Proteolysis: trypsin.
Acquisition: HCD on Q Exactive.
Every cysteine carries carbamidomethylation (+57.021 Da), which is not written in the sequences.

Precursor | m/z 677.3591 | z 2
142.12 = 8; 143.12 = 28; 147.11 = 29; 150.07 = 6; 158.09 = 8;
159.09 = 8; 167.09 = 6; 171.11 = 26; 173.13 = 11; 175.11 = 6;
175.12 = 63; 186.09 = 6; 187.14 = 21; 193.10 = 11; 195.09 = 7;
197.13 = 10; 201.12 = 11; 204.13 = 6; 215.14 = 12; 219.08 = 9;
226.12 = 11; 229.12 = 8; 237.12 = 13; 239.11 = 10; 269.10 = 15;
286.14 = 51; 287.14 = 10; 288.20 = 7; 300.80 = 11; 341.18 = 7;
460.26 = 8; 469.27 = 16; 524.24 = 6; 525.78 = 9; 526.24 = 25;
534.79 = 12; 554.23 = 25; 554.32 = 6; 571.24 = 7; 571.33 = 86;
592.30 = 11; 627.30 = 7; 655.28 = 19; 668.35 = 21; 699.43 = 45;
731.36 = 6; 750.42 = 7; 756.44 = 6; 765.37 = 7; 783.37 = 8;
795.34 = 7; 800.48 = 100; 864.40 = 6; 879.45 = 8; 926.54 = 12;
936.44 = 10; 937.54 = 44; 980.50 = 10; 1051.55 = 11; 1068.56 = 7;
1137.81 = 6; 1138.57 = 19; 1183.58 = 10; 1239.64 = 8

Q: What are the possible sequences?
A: GLDMHTKPWIR
Conf.: very high

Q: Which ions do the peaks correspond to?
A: {"143.12": "a2", "158.09": "y1-NH3", "159.09": "Imm-W", "171.11": "b2", "175.12": "y1", "201.12": "int LD-CO", "229.12": "int LD", "239.11": "int HT", "269.10": "int MH", "286.14": "b3", "288.20": "y2", "460.26": "y7-H2O 2+", "469.27": "y7 2+", "525.78": "y8-H2O 2+", "526.24": "a5", "534.79": "y8 2+", "554.23": "b5", "571.33": "y4", "592.30": "y9 2+", "655.28": "b6", "668.35": "precursor-H2O 2+", "699.43": "y5", "765.37": "b7-H2O", "783.37": "b7", "800.48": "y6", "937.54": "y7", "1051.55": "y8-NH3", "1068.56": "y8", "1183.58": "y9"}

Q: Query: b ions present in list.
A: b2, b3, b5, b6 and b7.

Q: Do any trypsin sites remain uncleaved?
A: No site was missed.